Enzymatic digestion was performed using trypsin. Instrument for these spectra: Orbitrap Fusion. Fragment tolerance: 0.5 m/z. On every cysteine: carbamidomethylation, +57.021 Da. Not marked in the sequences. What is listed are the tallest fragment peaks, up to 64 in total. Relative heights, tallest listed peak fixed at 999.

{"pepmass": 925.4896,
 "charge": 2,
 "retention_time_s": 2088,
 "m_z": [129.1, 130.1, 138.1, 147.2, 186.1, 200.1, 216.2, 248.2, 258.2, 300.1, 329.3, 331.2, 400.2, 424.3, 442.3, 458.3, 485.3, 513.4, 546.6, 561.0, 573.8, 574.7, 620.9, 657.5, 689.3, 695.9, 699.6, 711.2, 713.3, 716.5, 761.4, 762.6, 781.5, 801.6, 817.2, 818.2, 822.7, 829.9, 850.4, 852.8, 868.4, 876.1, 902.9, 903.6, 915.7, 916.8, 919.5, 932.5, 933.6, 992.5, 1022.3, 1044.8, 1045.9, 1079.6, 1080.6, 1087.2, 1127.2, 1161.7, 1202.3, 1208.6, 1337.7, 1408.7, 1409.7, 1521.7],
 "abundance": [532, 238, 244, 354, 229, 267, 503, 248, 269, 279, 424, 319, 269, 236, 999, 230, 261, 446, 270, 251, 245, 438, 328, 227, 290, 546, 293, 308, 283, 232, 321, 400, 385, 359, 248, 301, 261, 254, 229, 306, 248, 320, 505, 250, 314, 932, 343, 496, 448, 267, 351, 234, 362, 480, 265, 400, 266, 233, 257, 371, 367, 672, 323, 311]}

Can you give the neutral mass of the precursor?
That works out to 1848.965 Da: (m/z − 1.00728) × 2.

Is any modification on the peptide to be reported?
No reportable modification.

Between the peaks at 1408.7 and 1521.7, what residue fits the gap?
The step is 113.0; leucine or isoleucine (L/I) has residue mass 113.1 and matches it.

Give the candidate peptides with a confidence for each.
SKILAEEFGWDKDLAK
Probability correct: 99%
Could also be: none in contention

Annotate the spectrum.
y1+ = 147.2; y3+ = 331.2; y8+ = 932.5; y9+ = 1079.6; y10+ = 1208.6; y11+ = 1337.7; y12+ = 1408.7; y13+ = 1521.7; y13++ = 761.4; y14++ = 818.2; b2+ = 216.2; b3+ = 329.3; b4+ = 442.3; b5+ = 513.4; b10+ = 1161.7; y1-H2O+ = 129.1; y2-H2O+ = 200.1; b4-H2O+ = 424.3; a5+ = 485.3; p-H2O++ = 916.8; y9+ iso1 = 1080.6; y12+ iso1 = 1409.7

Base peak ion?
The ion b4+ accounts for m/z 442.3: the first 4 residues (SKIL), charge 1+.

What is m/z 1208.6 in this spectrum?
m/z 1208.6 is due to y10+, that is, the last 10 residues (EFGWDKDLAK), charge 1+.